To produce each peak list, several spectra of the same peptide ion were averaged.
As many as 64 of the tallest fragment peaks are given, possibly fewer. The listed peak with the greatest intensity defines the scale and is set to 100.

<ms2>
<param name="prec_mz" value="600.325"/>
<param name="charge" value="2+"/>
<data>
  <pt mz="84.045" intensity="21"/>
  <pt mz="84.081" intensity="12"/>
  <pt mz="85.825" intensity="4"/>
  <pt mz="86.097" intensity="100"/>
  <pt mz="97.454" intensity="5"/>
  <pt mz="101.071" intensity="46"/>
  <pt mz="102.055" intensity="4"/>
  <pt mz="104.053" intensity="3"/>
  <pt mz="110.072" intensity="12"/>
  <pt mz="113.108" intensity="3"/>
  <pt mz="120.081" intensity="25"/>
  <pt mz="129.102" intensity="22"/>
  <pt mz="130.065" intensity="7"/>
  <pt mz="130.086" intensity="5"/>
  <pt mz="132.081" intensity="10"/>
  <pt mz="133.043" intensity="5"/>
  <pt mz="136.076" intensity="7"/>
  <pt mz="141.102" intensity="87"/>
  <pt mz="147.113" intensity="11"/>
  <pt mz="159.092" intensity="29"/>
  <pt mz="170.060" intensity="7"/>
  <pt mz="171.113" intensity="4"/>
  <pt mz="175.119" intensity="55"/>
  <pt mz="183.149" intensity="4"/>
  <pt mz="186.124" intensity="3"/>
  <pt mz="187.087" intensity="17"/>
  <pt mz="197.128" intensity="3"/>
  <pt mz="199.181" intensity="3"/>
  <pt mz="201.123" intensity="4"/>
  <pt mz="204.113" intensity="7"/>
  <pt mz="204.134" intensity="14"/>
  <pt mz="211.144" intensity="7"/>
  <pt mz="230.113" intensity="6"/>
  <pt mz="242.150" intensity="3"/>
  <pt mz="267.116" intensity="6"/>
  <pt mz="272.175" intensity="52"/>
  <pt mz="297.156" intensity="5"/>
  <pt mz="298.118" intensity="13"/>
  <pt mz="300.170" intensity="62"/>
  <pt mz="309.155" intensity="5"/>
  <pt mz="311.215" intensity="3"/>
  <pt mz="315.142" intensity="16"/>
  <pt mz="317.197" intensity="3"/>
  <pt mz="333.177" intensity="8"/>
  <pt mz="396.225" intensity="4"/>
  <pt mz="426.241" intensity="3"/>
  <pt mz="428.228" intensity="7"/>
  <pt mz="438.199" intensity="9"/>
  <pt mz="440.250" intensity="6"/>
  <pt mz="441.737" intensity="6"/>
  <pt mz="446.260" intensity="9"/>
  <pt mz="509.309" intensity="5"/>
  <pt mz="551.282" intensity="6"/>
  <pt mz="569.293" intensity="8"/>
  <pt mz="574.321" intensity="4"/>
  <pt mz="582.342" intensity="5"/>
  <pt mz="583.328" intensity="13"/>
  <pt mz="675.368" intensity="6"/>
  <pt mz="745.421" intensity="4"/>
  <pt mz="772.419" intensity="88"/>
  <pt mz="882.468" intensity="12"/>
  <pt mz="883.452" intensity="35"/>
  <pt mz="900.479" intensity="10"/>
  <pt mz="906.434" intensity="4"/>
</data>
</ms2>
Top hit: IWQPTQLEGK
Reliability: 99%
Modified residues: none
Molecular formula: C55H86N14O16
Theoretical neutral mass: 1198.6346 Da
Share of listed intensity explained: 62%
Protein: Putative aliphatic sulfonates-binding protein (ssuA, P75853)
Species: Escherichia coli
Peak identities: {"y1 +K": 147.113, "y2 +G": 204.134, "y3 +E": 333.177, "y4 +L": 446.260, "y5 +Q": 574.321, "y6 +T": 675.368, "y7 +P": 772.419, "y8 +Q": 900.479, "b2 +IW": 300.170, "b3 +Q": 428.228, "y1-H2O": 129.102, "y1-NH3": 130.086, "y2-H2O": 186.124, "y8-H2O": 882.468, "y8-NH3": 883.452, "y8-H2O++": 441.737, "a2": 272.175, "internal TQ": 230.113, "internal QL": 242.150, "internal WQ": 315.142, "internal PTQL": 440.250, "internal PTQLE": 569.293, "imm E-H2O": 84.045, "imm K-NH3": 84.081, "imm L/I": 86.097, "imm Q": 101.071, "imm E": 102.055, "imm W": 159.092}

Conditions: This sample is of Escherichia coli origin. Dissociation method: HCD.